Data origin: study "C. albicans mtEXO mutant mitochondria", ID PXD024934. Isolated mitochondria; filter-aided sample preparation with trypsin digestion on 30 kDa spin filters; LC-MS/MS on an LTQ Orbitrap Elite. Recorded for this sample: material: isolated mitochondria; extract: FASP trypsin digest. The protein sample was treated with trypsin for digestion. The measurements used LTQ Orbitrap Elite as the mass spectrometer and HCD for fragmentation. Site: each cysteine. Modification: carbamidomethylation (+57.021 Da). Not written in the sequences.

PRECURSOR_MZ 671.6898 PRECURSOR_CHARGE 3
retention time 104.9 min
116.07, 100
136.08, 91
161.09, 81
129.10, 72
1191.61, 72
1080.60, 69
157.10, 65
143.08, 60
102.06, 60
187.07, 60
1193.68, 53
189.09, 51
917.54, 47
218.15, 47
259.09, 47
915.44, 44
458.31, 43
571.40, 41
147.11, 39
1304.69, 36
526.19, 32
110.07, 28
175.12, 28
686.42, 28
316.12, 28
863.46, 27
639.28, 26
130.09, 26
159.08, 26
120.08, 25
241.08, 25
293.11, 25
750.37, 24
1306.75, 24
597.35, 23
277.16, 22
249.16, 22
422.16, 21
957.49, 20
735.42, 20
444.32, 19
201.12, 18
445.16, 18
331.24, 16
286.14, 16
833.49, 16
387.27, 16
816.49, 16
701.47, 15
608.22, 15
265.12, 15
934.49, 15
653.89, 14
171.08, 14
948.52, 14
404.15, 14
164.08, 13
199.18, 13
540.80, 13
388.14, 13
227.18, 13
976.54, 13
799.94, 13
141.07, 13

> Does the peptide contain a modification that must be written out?
The answer is no.

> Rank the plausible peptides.
* VGEEEYLLYTDKEILAK, probability 0.99

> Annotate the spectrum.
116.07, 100 [?]
136.08, 91 [imm(Y)]
161.09, 81 [?]
129.10, 72 [a2]
1191.61, 72 [?]
1080.60, 69 [y9]
157.10, 65 [b2]
143.08, 60 [?]
102.06, 60 [imm(E)]
187.07, 60 [?]
1193.68, 53 [y10]
189.09, 51 [?]
917.54, 47 [y8]
218.15, 47 [y2]
259.09, 47 [?]
915.44, 44 [b8-H2O]
458.31, 43 [?]
571.40, 41 [?]
147.11, 39 [y1]
1304.69, 36 [?]
526.19, 32 [?]
110.07, 28 [?]
175.12, 28 [?]
686.42, 28 [?]
316.12, 28 [GEE internal]
863.46, 27 [?]
639.28, 26 [?]
130.09, 26 [y1-NH3]
159.08, 26 [?]
120.08, 25 [?]
241.08, 25 [?]
293.11, 25 [?]
750.37, 24 [?]
1306.75, 24 [y11]
597.35, 23 [y10²⁺]
277.16, 22 [?]
249.16, 22 [?]
422.16, 21 [EEY internal]
957.49, 20 [y16²⁺]
735.42, 20 [y12²⁺]
444.32, 19 [y4]
201.12, 18 [y2-NH3]
445.16, 18 [GEEE internal]
331.24, 16 [y3]
286.14, 16 [b3]
833.49, 16 [?]
387.27, 16 [?]
816.49, 16 [y7]
701.47, 15 [y6]
608.22, 15 [?]
265.12, 15 [?]
934.49, 15 [?]
653.89, 14 [y11²⁺]
171.08, 14 [?]
948.52, 14 [?]
404.15, 14 [EEY-H2O internal]
164.08, 13 [?]
199.18, 13 [?]
540.80, 13 [y9²⁺]
388.14, 13 [EEE internal]
227.18, 13 [?]
976.54, 13 [?]
799.94, 13 [y13²⁺]
141.07, 13 [?]